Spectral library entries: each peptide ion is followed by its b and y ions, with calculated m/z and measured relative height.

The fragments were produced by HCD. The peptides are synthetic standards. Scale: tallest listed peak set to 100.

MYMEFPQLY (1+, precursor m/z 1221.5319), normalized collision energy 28
182.0812	2	y1
295.1111	10	b2
295.1652	2	y2
423.2238	4	y3
426.1516	5	b3
520.2766	100	y4
555.1942	14	b4
667.3450	19	y5
702.2626	8	b5
799.3154	2	b6
927.3739	6	b7
1040.4580	10	b8

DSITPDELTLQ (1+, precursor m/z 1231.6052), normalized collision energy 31
147.0764	38	y1
260.1605	21	y2
316.1503	21	b3
361.2082	13	y3
417.1980	70	b4
474.2922	19	y4
758.3203	43	b7
815.4146	100	y7
871.4044	32	b8
916.4622	24	y8
972.4520	22	b9

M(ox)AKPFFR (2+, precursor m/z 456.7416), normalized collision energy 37
175.1190	12	y1
219.0798	5	b2
283.6579	5	y4 2+
322.1874	4	y2
347.7054	3	y5 2+
469.2558	7	y3
566.3085	100	y4
694.4035	12	y5
765.4406	6	y6

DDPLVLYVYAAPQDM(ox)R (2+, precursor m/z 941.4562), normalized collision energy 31
175.1190	6	y1
322.1544	32	y2
328.1139	54	b3
437.1813	3	y3
441.1980	88	b4
540.2664	100	b5
653.3505	66	b6
662.2927	97	y5
733.3298	70	y6
804.3669	48	y7
816.4138	42	b7
915.4822	33	b8
967.4302	84	y8
1066.4987	55	y9
1078.5455	7	b9
1149.5826	7	b10
1220.6198	2	b11
1229.5619	56	y10
1342.6460	47	y11
1441.7144	8	y12

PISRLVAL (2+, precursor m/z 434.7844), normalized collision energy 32
132.1019	19	y1
203.1390	12	y2
211.1441	7	b2
227.6423	9	b4 2+
284.1843	15	b5 2+
333.7185	13	b6 2+
369.2371	5	b7 2+
454.2773	10	b4
567.3613	16	b5
571.3926	3	y5
658.4246	100	y6
666.4297	21	b6
737.4669	17	b7
771.5087	64	y7

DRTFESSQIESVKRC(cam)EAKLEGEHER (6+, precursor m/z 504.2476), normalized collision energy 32
175.1190	28	y1
221.1139	10	y3 2+
272.1353	23	b2
304.1616	10	y2
314.1459	15	y5 2+
325.1506	8	b5 2+
356.8526	5	y9 3+
368.6667	5	b6 2+
373.1830	56	b3
378.6672	3	y6 2+
412.1827	1	b7 2+
435.2092	13	y7 2+
441.2205	19	y3
499.2567	10	y8 2+
505.2440	14	y12 3+
520.2514	100	b4
534.7753	12	y9 2+
547.9424	14	y13 3+
555.2848	2	b14 3+
570.2631	5	y4
609.9758	54	y15 3+
627.2845	30	y5
649.2940	43	b5
652.9901	75	y16 3+
679.3119	3	y11 2+
690.3255	2	b12 2+
690.6848	56	y17 3+
733.3709	8	y18 3+
736.3260	10	b6
756.3271	22	y6
762.3816	5	y19 3+
821.4099	3	y13 2+
869.4112	13	y7
914.4601	4	y15 2+
978.9814	5	y16 2+

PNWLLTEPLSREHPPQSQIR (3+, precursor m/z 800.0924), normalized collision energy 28
175.1190	4	y1
212.1030	48	b2
398.1823	43	b3
413.2325	22	y7 2+
511.2664	26	b4
624.3504	13	b5
728.4050	4	y6
772.9182	57	y13 2+
787.4097	13	b13 2+
825.4577	22	y7
837.4395	30	y14 2+
887.9634	100	y15 2+
944.5054	100	y16 2+
1001.0474	57	y17 2+
1094.0870	43	y18 2+
1151.1085	13	y19 2+
1151.6095	13	b10

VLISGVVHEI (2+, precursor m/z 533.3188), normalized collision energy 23
213.1598	100	b2
326.2438	16	b3
398.2034	11	y3
413.2758	8	b4
427.2425	26	y8 2+
467.7715	1	b9 2+
470.2973	1	b5
483.7846	5	y9 2+
497.2718	8	y4
569.3657	2	b6
596.3402	4	y5
653.3617	23	y6
740.3937	70	y7
853.4778	82	y8
966.5618	6	y9

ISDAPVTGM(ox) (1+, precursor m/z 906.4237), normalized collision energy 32
166.0532	27	y1
201.1234	6	b2
223.0747	14	y2
316.1503	24	b3
324.1224	59	y3
387.1874	17	b4
423.1908	5	y4
484.2402	25	b5
520.2436	100	y5
583.3086	7	b6
591.2807	9	y6
684.3563	3	b7
741.3777	2	b8

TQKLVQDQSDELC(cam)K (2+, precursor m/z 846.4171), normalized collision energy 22
230.1135	38	b2
307.1435	33	y2
358.2085	24	b3
420.2275	23	y3
471.2926	56	b4
549.2701	45	y4
570.3610	53	b5
698.4196	37	b6
731.8640	100	y12 2+
751.3291	15	y6
773.3643	18	b13 2+
813.4465	41	b7
879.3876	42	y7
994.4146	38	y8
1122.4731	70	y9
1143.5641	33	b10
1221.5416	74	y10
1272.6067	17	b11
1334.6256	64	y11
1385.6907	19	b12
1462.7206	16	y12

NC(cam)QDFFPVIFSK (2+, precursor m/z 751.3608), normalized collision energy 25
147.1128	4	y1
234.1448	24	y2
275.0808	66	b2
381.2133	54	y3
403.1394	21	b3
494.2973	25	y4
518.1664	23	b4
593.3657	3	y5
614.3240	4	y10 2+
665.2348	14	b5
690.4185	100	y6
694.3394	31	y11 2+
812.3032	15	b6
837.4869	54	y7
984.5553	39	y8
1008.4244	5	b8
1099.5823	63	y9
1121.5084	10	b9
1227.6409	67	y10
1268.5769	4	b10

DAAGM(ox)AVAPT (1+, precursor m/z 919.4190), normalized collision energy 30
217.1183	32	y2
288.1554	10	y3
315.1299	24	b4
462.1653	41	b5
533.2025	100	b6
632.2708	74	b7
703.3079	31	b8